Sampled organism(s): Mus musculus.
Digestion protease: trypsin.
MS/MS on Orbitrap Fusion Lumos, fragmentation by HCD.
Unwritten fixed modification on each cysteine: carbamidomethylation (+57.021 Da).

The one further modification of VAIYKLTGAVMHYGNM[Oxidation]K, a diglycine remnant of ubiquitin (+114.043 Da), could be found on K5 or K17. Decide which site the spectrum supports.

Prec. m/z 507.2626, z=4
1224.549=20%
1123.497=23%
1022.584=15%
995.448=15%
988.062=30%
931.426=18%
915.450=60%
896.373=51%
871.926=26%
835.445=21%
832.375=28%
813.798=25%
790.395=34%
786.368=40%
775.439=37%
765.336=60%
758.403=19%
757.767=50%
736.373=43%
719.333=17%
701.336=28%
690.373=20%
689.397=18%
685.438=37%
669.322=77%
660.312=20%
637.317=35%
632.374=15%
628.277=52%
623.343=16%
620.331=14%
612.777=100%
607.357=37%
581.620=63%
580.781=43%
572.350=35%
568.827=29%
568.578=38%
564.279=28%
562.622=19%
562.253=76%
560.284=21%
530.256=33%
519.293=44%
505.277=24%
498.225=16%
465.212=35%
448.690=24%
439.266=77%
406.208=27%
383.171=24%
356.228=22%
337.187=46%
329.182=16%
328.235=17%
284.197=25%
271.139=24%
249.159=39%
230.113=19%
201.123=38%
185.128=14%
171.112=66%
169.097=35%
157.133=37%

The modified site is K5, giving VAIYK[GG]LTGAVMHYGNM[Oxidation]K. On the basis of y10 2+ at 562.253, y11 2+ at 612.777 and y12 2+ at 669.322, the site that fits is K5, not K17.

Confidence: high, 99%
Annotation: [(171.112, "b2"), (230.113, "internal TGA"), (284.197, "b3"), (329.182, "internal TGAV"), (383.171, "y6 2+"), (448.690, "y7 2+"), (465.212, "y4"), (498.225, "y8 2+"), (519.293, "internal IYK[GG]"), (530.256, "y10-CH4SO 2+"), (562.253, "y10 2+"), (564.279, "y5-CH4SO"), (580.781, "y11-CH4SO 2+"), (581.620, "y14 3+"), (612.777, "y11 2+"), (628.277, "y5"), (632.374, "internal IYK[GG]L"), (637.317, "y12-CH4SO 2+"), (660.312, "y12-H2O 2+"), (669.322, "y12 2+"), (689.397, "b5"), (701.336, "y6-CH4SO"), (765.336, "y6"), (790.395, "y13 2+"), (832.375, "y7-CH4SO"), (871.926, "y14 2+"), (896.373, "y7"), (995.448, "y8"), (1123.497, "y10"), (1224.549, "y11")]